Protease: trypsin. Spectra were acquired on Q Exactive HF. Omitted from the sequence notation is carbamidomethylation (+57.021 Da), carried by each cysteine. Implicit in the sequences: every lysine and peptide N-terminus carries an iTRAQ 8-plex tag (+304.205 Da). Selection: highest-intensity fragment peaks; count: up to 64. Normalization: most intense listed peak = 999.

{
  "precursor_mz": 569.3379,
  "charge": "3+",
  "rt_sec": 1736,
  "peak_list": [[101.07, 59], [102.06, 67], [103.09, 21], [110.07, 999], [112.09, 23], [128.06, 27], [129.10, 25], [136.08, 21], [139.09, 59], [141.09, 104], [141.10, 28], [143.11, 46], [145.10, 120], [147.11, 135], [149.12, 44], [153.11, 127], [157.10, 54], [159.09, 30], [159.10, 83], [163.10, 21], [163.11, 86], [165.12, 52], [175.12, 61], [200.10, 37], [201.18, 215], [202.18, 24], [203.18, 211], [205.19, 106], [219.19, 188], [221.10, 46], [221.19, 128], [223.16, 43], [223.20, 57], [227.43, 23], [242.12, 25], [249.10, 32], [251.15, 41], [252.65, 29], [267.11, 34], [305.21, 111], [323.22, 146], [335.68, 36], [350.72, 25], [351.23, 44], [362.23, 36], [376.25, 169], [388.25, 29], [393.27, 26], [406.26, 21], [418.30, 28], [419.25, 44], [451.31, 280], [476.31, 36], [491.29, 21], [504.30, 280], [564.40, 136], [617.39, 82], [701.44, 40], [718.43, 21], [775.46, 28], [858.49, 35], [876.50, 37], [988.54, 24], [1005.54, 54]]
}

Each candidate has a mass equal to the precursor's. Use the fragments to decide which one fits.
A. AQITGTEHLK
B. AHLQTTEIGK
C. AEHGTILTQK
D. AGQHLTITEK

A. Number of matched b and y ions: 10 for A, 2 for B, 2 for C and 2 for D.

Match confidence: 0.99
Interpreted peaks: imm. Q at 101.07, imm. E at 102.06, imm. H at 110.07, internal-HL-28 at 223.16, internal-HL at 251.15, intact tag at 305.21, y3^2 at 351.23, b1 at 376.25, y1 at 451.31, a2 at 476.31, b2 at 504.30, y2 at 564.40, b3 at 617.39, b4 at 718.43, b5 at 775.46, b6-18 at 858.49, b6 at 876.50, b7 at 1005.54